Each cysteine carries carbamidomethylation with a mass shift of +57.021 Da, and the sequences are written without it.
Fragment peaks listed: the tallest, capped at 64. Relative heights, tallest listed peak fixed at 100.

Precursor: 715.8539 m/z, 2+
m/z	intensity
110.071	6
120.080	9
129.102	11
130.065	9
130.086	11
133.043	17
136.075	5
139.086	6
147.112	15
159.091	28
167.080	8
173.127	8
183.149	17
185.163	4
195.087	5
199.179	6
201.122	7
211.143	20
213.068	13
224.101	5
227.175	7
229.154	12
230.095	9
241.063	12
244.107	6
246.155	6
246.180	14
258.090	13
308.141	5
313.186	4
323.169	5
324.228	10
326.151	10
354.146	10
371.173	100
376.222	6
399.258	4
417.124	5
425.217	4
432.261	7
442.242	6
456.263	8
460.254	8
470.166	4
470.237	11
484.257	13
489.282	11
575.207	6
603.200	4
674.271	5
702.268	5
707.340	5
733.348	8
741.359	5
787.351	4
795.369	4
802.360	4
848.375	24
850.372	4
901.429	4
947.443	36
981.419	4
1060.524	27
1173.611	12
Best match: CPLLVDS[+27.9949]EGWVK (prob. 0.90)
Modified residues: formylation on S7
Elemental formula: C64H99N15O20S
Monoisotopic mass: 1429.6912 Da
Precursor error: +1.5 ppm
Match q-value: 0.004
Protein: Polymeric immunoglobulin receptor (PIGR, P01833)
Protein positions: 395-406
Protein's organism: Homo sapiens
Neutral mass: 1429.693 Da
Peak identities: [(129.102, "y1-H2O"), (130.086, "y1-NH3"), (133.043, "a1"), (147.112, "y1"), (159.091, "Imm-W"), (183.149, "internal-PL-CO"), (199.179, "internal-LL-CO"), (211.143, "internal-PL"), (227.175, "internal-LL"), (229.154, "y2-NH3"), (230.095, "a2"), (244.107, "internal-GW"), (246.180, "y2"), (258.090, "b2"), (324.228, "internal-PLL"), (371.173, "b3"), (417.124, "internal-DS[+27.9949]EG"), (432.261, "y3"), (456.263, "a4"), (484.257, "b4"), (489.282, "y4"), (707.340, "precursor-NH3++"), (733.348, "y6"), (795.369, "b7-H2O"), (848.375, "y7"), (947.443, "y8"), (1060.524, "y9"), (1173.611, "y10")]

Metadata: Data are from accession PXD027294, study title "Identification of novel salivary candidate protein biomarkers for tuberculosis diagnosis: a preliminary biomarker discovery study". Source organism: Homo sapiens. Proteolysis was carried out with trypsin. Instrument: Q Exactive; fragmentation: HCD.